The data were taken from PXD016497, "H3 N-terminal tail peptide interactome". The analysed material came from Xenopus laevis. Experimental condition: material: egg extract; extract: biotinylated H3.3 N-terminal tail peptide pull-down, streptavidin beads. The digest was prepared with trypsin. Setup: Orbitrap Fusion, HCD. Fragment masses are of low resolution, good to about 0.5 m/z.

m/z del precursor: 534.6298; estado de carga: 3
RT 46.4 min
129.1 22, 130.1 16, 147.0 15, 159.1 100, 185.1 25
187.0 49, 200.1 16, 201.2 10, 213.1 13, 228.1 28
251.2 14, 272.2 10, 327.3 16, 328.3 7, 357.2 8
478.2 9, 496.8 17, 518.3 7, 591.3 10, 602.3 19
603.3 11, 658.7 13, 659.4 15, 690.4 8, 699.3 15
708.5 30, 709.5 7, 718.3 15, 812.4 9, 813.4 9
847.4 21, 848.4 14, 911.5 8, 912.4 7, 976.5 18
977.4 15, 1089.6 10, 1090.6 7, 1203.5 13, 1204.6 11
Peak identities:
159.1 → a2
187.0 → b2
708.5 → y12 2+
129.1 → y1-H2O
847.4 → y7
602.3 → y10 2+
976.5 → y8
200.1 → b4 2+
147.0 → y1
718.3 → y6
699.3 → y12-H2O 2+
848.4 → y7 isotope
1203.5 → y10
658.7 → y11 2+
1204.6 → y10 isotope
1089.6 → y9
518.3 → y4
1090.6 → y9 isotope
Peptide call: SVVLNLEESLNKEK
Estimated probability: 99%
Chemical formula: C69H120N18O25
Share of listed intensity explained: 59%
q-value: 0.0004
Order taken from the database: S1-V2, S9-L10, N11-E13